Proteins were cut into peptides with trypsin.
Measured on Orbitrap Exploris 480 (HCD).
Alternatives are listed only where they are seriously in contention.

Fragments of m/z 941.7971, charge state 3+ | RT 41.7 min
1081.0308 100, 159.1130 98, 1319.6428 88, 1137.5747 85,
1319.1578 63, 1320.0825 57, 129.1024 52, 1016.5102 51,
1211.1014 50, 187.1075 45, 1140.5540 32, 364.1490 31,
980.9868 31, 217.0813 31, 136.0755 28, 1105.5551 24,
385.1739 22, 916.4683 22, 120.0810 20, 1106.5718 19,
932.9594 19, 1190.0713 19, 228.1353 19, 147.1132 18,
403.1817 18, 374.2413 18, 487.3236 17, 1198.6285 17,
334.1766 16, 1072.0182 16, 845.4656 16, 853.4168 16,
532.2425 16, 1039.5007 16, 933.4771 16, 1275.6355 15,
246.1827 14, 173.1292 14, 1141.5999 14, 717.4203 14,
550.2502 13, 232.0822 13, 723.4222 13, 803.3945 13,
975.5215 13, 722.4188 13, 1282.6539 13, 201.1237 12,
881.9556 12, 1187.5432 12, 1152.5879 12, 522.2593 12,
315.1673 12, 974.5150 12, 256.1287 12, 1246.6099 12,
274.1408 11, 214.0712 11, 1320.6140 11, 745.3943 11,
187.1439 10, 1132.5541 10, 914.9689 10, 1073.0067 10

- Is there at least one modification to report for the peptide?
  Nope.

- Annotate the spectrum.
  147.1132 (y1), 246.1827 (y2), 374.2413 (y3), 487.3236 (y4), 717.4203 (y6), 845.4656 (y7), 974.5150 (y8), 1105.5551 (y9), 745.3943 (y12²⁺), 916.4683 (y15²⁺), 980.9868 (y16²⁺), 1016.5102 (y17²⁺), 1081.0308 (y18²⁺), 1137.5747 (y19²⁺), 1211.1014 (y20²⁺), 1275.6355 (y21²⁺), 1319.1578 (y22²⁺), 187.1075 (b2), 274.1408 (b3), 403.1817 (b4), 550.2502 (b5), 129.1024 (y1-H2O), 1072.0182 (y18-H2O²⁺), 256.1287 (b3-H2O), 385.1739 (b4-H2O), 532.2425 (b5-H2O), 159.1130 (a2), 522.2593 (a5), 217.0813 (internal-SE), 228.1353 (internal-NI), 364.1490 (internal-SEF), 120.0810 (immonium F), 975.5215 (y8 M+1)

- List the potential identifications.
  SVSEFIEAENIDREVMEQTEIQVK - very high, 99%

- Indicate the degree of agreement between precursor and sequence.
  Expected m/z 941.7954; deviation +1.8 ppm.